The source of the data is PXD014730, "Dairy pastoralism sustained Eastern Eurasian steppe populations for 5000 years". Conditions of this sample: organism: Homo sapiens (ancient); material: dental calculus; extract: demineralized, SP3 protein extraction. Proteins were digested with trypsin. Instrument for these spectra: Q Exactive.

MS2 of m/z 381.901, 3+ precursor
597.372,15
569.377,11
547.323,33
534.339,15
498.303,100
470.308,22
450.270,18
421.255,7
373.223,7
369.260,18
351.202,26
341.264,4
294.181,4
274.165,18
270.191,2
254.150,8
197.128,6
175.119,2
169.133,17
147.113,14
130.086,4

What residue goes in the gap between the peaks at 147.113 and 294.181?
The gap equals 147.068 and corresponds to phenylalanine (F), which has a residue mass of 147.068.

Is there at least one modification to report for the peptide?
No.

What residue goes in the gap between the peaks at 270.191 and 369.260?
It works out to 99.069, which fits valine (V) (residue mass 99.068).

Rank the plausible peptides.
RLVEVPVGFK 0.99

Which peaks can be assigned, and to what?
y1-NH3 = 130.086, y1 = 147.113, internal VP-CO = 169.133, internal VP = 197.128, internal PVG = 254.150, b2 = 270.191, y5^2 = 274.165, y2 = 294.181, a3 = 341.264, y3 = 351.202, b3 = 369.260, y4 = 450.270, a4 = 470.308, b4 = 498.303, y5 = 547.323, a5 = 569.377, b5 = 597.372

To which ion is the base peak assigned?
Peak at m/z 498.303, assigned b4: the first 4 residues (RLVE), charge 1+.